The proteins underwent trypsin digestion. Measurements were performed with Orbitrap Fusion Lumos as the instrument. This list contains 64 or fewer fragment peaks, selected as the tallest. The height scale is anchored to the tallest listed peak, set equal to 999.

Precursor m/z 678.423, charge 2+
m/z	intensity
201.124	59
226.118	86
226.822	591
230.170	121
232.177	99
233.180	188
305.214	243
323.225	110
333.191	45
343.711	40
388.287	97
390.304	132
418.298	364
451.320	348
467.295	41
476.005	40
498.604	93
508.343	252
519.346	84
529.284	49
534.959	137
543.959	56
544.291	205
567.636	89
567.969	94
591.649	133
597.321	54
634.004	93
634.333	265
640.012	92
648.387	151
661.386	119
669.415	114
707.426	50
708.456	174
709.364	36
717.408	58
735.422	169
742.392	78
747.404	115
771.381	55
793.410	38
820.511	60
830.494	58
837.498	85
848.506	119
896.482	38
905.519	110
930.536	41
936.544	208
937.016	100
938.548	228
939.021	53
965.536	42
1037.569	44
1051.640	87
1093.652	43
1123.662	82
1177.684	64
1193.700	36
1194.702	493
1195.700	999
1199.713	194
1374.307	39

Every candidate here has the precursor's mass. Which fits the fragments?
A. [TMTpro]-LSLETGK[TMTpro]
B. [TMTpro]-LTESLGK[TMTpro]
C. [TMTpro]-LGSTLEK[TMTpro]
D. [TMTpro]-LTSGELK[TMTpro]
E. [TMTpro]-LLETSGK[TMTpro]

B: [TMTpro]-LTESLGK[TMTpro].

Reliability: 0.99
Labelled peaks:
y1	451.320
y2	508.343
y4	708.456
y5	837.498
y6	938.548
b1	418.298
b2	519.346
b3	648.387
b4	735.422
b5	848.506
b6	905.519
b4-H2O	717.408
b5-H2O	830.494
a1	390.304
a4	707.426
a5	820.511
parent-H2O++	669.415
cleaved tag	305.214